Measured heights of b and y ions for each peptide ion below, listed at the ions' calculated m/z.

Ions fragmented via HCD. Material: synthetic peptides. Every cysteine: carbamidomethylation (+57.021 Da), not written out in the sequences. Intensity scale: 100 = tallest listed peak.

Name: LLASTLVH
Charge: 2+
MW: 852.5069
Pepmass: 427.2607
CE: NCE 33
# mz,Abund,annotation
156.077,100,y1
227.175,27,b2
255.145,34,y2
298.213,3,b3
314.177,1,y6(2+)
368.229,7,y3
469.277,7,y4
486.292,3,b5
556.309,14,y5
627.346,39,y6
740.430,8,y7
$$$$

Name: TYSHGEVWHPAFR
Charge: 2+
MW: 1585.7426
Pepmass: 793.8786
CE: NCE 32
# mz,Abund,annotation
175.119,18,y1
265.118,9,b2
322.187,4,y2
352.150,2,b3
393.224,5,y3
489.209,9,b4
490.277,94,y4
521.267,1,y8(2+)
546.231,7,b5
549.778,7,y9(2+)
618.307,54,y10(2+)
627.336,43,y5
661.823,35,y11(2+)
675.273,21,b6
743.355,7,y12(2+)
774.342,20,b7
813.415,53,y6
912.484,37,y7
960.421,9,b8
1041.526,23,y8
1097.480,13,b9
1098.548,100,y9
1235.607,15,y10
1322.639,19,y11
1412.638,1,b12
$$$$

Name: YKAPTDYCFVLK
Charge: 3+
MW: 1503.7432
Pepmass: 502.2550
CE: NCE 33
# mz,Abund,annotation
147.113,48,y1
260.197,65,y2
281.155,2,b5(2+)
292.166,32,b2
333.686,11,y5(2+)
338.669,12,b6(2+)
359.265,34,y3
363.203,31,b3
415.217,6,y6(2+)
420.200,2,b7(2+)
460.255,6,b4
500.216,4,b8(2+)
506.334,70,y4
523.255,3,y8(2+)
561.303,7,b5
571.781,10,y9(2+)
607.300,2,y10(2+)
666.364,100,y5
671.347,4,y11(2+)
676.330,44,b6
829.428,39,y6
839.393,10,b7
944.455,29,y7
999.424,5,b8
1045.502,8,y8
1142.555,4,y9
1146.492,2,b9
1245.561,1,b10
$$$$

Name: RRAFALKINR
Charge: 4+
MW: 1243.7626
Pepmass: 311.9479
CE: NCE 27
# mz,Abund,annotation
157.108,5,b2(2+)
175.119,28,y1
192.627,3,b3(2+)
201.627,9,y3(2+)
265.674,5,y4(2+)
266.161,15,b4(2+)
289.162,98,y2
301.680,70,b5(2+)
319.543,11,b8(3+)
322.216,2,y5(2+)
357.558,1,b9(3+)
357.735,7,y6(2+)
358.222,53,b6(2+)
363.561,5,y9(3+)
402.246,100,y3
422.269,91,b7(2+)
431.269,2,y7(2+)
530.341,17,y4
602.352,15,b5
643.425,2,y5
715.436,4,b6
$$$$